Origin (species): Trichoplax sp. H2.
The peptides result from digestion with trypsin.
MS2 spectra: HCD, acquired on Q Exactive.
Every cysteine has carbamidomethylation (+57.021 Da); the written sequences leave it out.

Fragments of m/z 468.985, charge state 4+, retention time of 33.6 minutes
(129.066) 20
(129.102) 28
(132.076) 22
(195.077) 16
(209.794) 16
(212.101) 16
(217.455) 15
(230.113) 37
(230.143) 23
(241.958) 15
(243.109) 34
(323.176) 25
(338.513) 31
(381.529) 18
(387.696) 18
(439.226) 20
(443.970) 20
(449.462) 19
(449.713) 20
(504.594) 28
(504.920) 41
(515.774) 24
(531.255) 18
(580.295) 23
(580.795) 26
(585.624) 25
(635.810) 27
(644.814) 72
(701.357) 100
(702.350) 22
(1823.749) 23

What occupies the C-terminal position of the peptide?
R, arginine.

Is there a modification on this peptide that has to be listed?
The answer is no.

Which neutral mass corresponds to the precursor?
A neutral mass of 1871.911 Da follows from (m/z − 1.00728) × 4.

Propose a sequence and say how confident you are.
* TQNQIEEQKEADRQR | 0.99

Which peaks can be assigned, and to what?
y3++ (230.143); y5++ (323.176); y6++ (387.696); y8++ (515.774); y9++ (580.295); y10++ (644.814); y11++ (701.357); b2+ (230.113); y10-H2O++ (635.810); b2-H2O+ (212.101); QN internal (243.109); y9++ 13C (580.795)

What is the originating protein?
Uncharacterized protein (TRIADDRAFT_56769, B3RWJ3, Trichoplax adhaerens), residues 120 to 134.